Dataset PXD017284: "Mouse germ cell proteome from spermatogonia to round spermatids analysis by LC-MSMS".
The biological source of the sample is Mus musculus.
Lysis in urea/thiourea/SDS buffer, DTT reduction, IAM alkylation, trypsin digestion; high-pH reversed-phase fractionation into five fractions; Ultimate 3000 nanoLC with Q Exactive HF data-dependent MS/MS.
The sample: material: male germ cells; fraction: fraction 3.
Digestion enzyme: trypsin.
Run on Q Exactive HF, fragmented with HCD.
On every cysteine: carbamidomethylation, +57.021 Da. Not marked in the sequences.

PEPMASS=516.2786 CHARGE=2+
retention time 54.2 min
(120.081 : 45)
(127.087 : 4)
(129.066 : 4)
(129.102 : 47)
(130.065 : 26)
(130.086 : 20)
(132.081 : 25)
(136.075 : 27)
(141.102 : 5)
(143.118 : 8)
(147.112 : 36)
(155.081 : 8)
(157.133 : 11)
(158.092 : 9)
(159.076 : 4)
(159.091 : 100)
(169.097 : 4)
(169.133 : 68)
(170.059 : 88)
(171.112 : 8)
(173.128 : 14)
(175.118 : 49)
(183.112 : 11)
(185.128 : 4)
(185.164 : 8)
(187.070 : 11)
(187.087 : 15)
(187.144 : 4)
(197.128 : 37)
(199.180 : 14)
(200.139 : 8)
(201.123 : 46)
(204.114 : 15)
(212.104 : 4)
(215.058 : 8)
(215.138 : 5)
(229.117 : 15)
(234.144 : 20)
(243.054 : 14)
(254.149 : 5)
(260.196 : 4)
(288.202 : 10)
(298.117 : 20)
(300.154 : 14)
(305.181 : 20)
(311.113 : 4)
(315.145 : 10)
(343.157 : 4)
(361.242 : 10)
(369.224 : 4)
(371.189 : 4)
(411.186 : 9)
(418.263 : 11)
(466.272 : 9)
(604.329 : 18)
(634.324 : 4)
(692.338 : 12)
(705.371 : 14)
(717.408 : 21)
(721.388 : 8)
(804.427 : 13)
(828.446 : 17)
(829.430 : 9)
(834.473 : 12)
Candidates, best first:
1. WQIGEIASK	99%
Elemental formula: C47H74N12O14 | Calculated mass: 1030.5447 Da | Intensity explained: 36% | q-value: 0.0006 | Protein match: Protein SCAI (Scai, Q8C8N2) | Taxon: Mus musculus | Residues whose order the peaks leave open: W1-Q2, G4-E5
Identified fragments:
(120.081 : 45) "n/a"
(127.087 : 4) "n/a"
(129.066 : 4) "n/a"
(129.102 : 47) "y1-H2O+"
(130.065 : 26) "n/a"
(130.086 : 20) "y1-NH3+"
(132.081 : 25) "n/a"
(136.075 : 27) "n/a"
(141.102 : 5) "n/a"
(143.118 : 8) "n/a"
(147.112 : 36) "y1+"
(155.081 : 8) "n/a"
(157.133 : 11) "n/a"
(158.092 : 9) "n/a"
(159.076 : 4) "n/a"
(159.091 : 100) "Imm-W"
(169.097 : 4) "n/a"
(169.133 : 68) "n/a"
(170.059 : 88) "n/a"
(171.112 : 8) "n/a"
(173.128 : 14) "n/a"
(175.118 : 49) "n/a"
(183.112 : 11) "n/a"
(185.128 : 4) "n/a"
(185.164 : 8) "n/a"
(187.070 : 11) "n/a"
(187.087 : 15) "n/a"
(187.144 : 4) "n/a"
(197.128 : 37) "n/a"
(199.180 : 14) "n/a"
(200.139 : 8) "n/a"
(201.123 : 46) "y4-NH3++"
(204.114 : 15) "n/a"
(212.104 : 4) "n/a"
(215.058 : 8) "n/a"
(215.138 : 5) "n/a"
(229.117 : 15) "n/a"
(234.144 : 20) "y2+"
(243.054 : 14) "n/a"
(254.149 : 5) "n/a"
(260.196 : 4) "n/a"
(288.202 : 10) "n/a"
(298.117 : 20) "b2-NH3+"
(300.154 : 14) "IGE internal"
(305.181 : 20) "y3+"
(311.113 : 4) "n/a"
(315.145 : 10) "b2+"
(343.157 : 4) "n/a"
(361.242 : 10) "n/a"
(369.224 : 4) "n/a"
(371.189 : 4) "GEIA internal"
(411.186 : 9) "n/a"
(418.263 : 11) "y4+"
(466.272 : 9) "n/a"
(604.329 : 18) "y6+"
(634.324 : 4) "n/a"
(692.338 : 12) "n/a"
(705.371 : 14) "n/a"
(717.408 : 21) "y7+"
(721.388 : 8) "n/a"
(804.427 : 13) "n/a"
(828.446 : 17) "y8-NH3+"
(829.430 : 9) "n/a"
(834.473 : 12) "n/a"